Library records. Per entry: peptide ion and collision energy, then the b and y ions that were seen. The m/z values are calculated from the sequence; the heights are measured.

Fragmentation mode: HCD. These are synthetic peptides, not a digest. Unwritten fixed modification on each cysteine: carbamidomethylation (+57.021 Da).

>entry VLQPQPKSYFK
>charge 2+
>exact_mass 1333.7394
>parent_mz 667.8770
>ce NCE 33
m/z,RA [%],label
147.113,14.00,y1
213.160,29.00,b2
294.181,12.00,y2
341.218,13.00,b3
457.245,6.00,y3
497.771,15.00,y8++
544.277,18.99,y4
618.343,1.00,y10++
672.372,4.00,y5
769.424,100.00,y6
897.483,4.00,y7
994.536,87.01,y8
1041.573,2.00,b9
1235.678,1.00,y10

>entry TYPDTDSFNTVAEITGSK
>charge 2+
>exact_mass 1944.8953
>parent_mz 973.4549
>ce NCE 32
m/z,RA [%],label
147.113,16.48,y1
234.145,15.38,y2
265.118,27.47,b2
291.166,45.04,y3
392.214,94.48,y4
505.298,51.66,y5
634.341,37.35,y6
705.378,100.00,y7
804.446,52.73,y8
841.399,95.61,y16++
905.494,57.13,y9
922.931,8.79,y17++
1019.537,74.71,y10
1142.464,4.39,b10
1166.605,41.75,y11
1253.637,50.54,y12
1368.664,31.86,y13
1469.712,30.76,y14
1584.739,21.97,y15
1681.792,28.56,y16

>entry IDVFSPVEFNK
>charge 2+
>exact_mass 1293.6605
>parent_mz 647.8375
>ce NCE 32
m/z,RA [%],label
147.113,5.00,y1
229.118,100.00,b2
261.156,16.00,y2
328.187,47.00,b3
367.198,13.00,y6++
408.224,29.00,y3
410.714,6.00,y7++
475.255,5.00,b4
537.267,26.00,y4
562.287,3.00,b5
636.335,6.00,y5
659.340,2.00,b6
733.388,98.00,y6
820.420,96.00,y7
967.488,77.98,y8
1066.557,28.00,y9
1181.584,28.00,y10

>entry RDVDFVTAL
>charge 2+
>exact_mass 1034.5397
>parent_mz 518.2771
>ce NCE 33
m/z,RA [%],label
132.102,29.00,y1
203.139,32.01,y2
272.135,2.00,b2
304.187,5.00,y3
317.153,1.00,b5++
366.687,1.00,b6++
371.204,2.00,b3
417.211,12.00,b7++
486.231,52.00,b4
633.299,100.00,b5
732.367,49.00,b6
833.415,30.00,b7
904.452,17.00,b8

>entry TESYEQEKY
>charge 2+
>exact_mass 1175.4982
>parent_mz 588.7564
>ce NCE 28
m/z,RA [%],label
182.081,17.00,y1
231.098,52.00,b2
310.176,10.00,y2
318.130,10.00,b3
439.219,6.00,y3
567.277,8.00,y4
696.320,13.00,y5
859.383,15.00,y6
946.415,100.00,y7
1075.458,6.00,y8

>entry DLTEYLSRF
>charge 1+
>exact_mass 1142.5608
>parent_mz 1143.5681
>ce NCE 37
m/z,RA [%],label
229.118,92.29,b2
322.187,33.33,y2
330.166,84.62,b3
409.219,28.20,y3
459.209,74.37,b4
522.303,12.82,y4
622.272,33.33,b5
685.367,76.90,y5
978.489,28.20,b8
1028.541,100.00,y8

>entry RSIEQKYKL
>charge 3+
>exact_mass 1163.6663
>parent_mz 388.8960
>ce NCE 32
m/z,RA [%],label
132.102,27.00,y1
244.140,32.01,b2
260.197,27.00,y2
276.181,2.00,y4++
357.224,93.99,b3
371.714,2.00,b6++
423.260,18.99,y3
453.246,18.99,b7++
486.267,100.00,b4
517.293,9.00,b8++
551.355,17.00,y4
614.326,33.01,b5
679.414,3.00,y5
742.421,26.00,b6
808.456,2.00,y6
905.484,10.00,b7

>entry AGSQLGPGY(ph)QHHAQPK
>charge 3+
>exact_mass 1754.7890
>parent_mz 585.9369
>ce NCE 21
m/z,RA [%],label
129.066,1.00,b2
216.098,5.00,b3
244.166,2.00,y2
344.156,6.00,b4
457.241,18.01,b5
514.262,8.00,b6
573.248,2.00,y9++
621.774,29.00,y10++
650.285,100.00,y11++
706.827,32.01,y12++
756.823,2.00,b14++
770.856,2.00,y13++
814.372,2.00,y14++

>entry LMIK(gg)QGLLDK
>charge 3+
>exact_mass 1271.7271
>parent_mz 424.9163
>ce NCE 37
m/z,RA [%],label
147.113,71.00,y1
245.132,43.99,b2
262.140,100.00,y2
358.216,2.00,b3
375.224,64.99,y3
458.267,3.00,y7++
488.308,13.00,y4
545.329,68.02,y5
673.388,29.00,y6
915.526,22.00,y7

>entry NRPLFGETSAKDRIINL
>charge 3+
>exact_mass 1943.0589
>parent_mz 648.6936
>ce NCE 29
m/z,RA [%],label
132.102,39.28,y1
246.145,30.35,y2
271.151,44.65,b2
359.229,8.93,y3
407.714,17.86,b7++
436.272,10.71,y7++
458.238,19.64,b8++
471.790,12.50,y8++
481.288,28.56,b4
515.306,16.08,y9++
565.830,60.69,y10++
630.351,14.28,y11++
658.833,25.00,b12++
685.378,32.15,b6
732.396,8.93,y13++
736.884,19.64,b13++
743.441,53.56,y6
793.426,32.15,b14++
814.421,100.00,b7
837.465,44.65,y15++
849.968,75.00,b15++
871.536,50.00,y7
906.989,28.56,b16++
942.573,51.81,y8
1002.500,16.08,b9
1029.605,30.35,y9
1073.537,12.50,b10
1130.653,16.08,y10